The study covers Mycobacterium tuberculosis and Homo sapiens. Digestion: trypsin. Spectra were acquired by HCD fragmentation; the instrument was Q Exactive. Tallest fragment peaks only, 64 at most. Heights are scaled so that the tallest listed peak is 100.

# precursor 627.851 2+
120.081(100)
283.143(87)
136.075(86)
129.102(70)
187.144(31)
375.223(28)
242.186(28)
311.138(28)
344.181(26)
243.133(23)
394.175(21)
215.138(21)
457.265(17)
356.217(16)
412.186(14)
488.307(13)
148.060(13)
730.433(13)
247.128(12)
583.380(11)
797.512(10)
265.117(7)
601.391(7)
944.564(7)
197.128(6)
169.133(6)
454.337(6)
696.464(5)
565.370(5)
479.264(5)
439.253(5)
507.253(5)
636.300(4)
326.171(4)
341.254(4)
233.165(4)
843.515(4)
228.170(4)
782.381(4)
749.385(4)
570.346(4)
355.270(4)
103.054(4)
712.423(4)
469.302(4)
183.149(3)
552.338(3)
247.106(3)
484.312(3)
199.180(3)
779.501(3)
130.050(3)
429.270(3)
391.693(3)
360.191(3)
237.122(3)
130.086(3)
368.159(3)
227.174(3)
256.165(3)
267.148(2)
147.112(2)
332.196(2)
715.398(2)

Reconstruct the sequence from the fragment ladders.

The precursor ion (m/z 627.851, charge 2+) has a neutral mass of 1253.687 Da.

The y ions, taken from the C-terminus, build up from water plus a proton (19.018):
y1 148.060: +129.042 = E
y2 247.128: +99.068 = V
y3 375.223: +128.095 = K
y4 488.307: +113.084 = L/I
y5 601.391: +113.084 = L/I
y6 730.433: +129.042 = E
y7 843.515: +113.082 = L/I
y8 944.564: +101.049 = T
Remainder from the last y ion to MH+: 310.13 = possibly F + Y (order not shown)

b series, read from the N-terminus, beginning at a proton (1.007):
b2 311.138: +310.131 = possibly F + Y (order not shown)
b3 412.186: +101.048 = T

Reading, N- to C-terminus: <gap 310.131>TLELLKVE (unresolved stretches are given as masses). Leu and Ile weigh the same, so both are written L.

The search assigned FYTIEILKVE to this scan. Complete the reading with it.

310.131 Da is FY, whose residues add up to 310.132.
Whole peptide: calculated 1253.691 Da, measured 1253.687.

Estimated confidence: 99%
Assignments: immonium F at 120.081 | a2 at 283.143 | immonium Y at 136.075 | int(TI-CO) at 187.144 | y3 at 375.223 | int(LK) at 242.186 | b2 at 311.138 | int(TIE) at 344.181 | int(IE) at 243.133 | b3-H2O at 394.175 | int(TI) at 215.138 | int(TIEI) at 457.265 | int(IEI) at 356.217 | b3 at 412.186 | y4 at 488.307 | y1 at 148.060 | y6 at 730.433 | y2 at 247.128 | y5-H2O at 583.380 | int(YT) at 265.117 | y5 at 601.391 | y8 at 944.564 | int(TI-H2O) at 197.128 | int(ILKV) at 454.337 | b5-H2O at 636.300 | int(TIE-H2O) at 326.171 | int(LKV) at 341.254 | y7 at 843.515 | int(KV) at 228.170 | b6-H2O at 749.385 | int(ILK) at 355.270 | y6-H2O at 712.423 | int(IEIL) at 469.302 | int(YT-H2O) at 247.106 | int(EILK) at 484.312 | int(IL-CO) at 199.180 | y1-H2O at 130.050 | int(YT-CO) at 237.122 | int(IL) at 227.174